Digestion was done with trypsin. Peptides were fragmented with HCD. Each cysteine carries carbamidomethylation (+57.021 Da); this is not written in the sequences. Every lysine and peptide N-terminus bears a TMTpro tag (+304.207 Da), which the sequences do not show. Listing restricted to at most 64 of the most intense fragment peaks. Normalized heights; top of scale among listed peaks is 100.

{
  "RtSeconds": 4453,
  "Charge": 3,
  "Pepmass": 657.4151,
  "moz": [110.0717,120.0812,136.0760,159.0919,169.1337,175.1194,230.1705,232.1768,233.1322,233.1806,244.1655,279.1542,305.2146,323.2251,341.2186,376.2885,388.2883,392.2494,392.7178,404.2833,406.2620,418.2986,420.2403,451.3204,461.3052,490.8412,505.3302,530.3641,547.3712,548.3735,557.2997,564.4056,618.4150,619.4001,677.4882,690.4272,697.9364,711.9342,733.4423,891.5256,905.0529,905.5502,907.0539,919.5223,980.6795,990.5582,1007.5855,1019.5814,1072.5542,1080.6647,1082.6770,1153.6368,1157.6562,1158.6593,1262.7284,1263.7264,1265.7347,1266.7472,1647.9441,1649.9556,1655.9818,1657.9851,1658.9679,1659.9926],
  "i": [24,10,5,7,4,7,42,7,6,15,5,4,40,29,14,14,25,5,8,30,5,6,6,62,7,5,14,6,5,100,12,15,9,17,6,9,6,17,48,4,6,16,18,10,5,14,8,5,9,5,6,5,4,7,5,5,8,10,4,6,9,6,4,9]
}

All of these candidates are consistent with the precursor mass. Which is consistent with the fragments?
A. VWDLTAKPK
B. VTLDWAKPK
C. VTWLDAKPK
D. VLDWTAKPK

VTLDWAKPK, listed as B.

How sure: confident, 99%
Fragment matches: imm(W) at 159.0919; whole tag at 305.2146; a1 at 376.2885; b1 at 404.2833; y1 at 451.3204; y3^2 at 490.8412; b2 at 505.3302; y2-H2O at 530.3641; y2 at 548.3735; b3 at 618.4150; y5^2 at 619.4001; int. WAK at 690.4272; b7^2 at 711.9342; b4 at 733.4423; a5 at 891.5256; b5 at 919.5223; y3 at 980.6795; b6 at 990.5582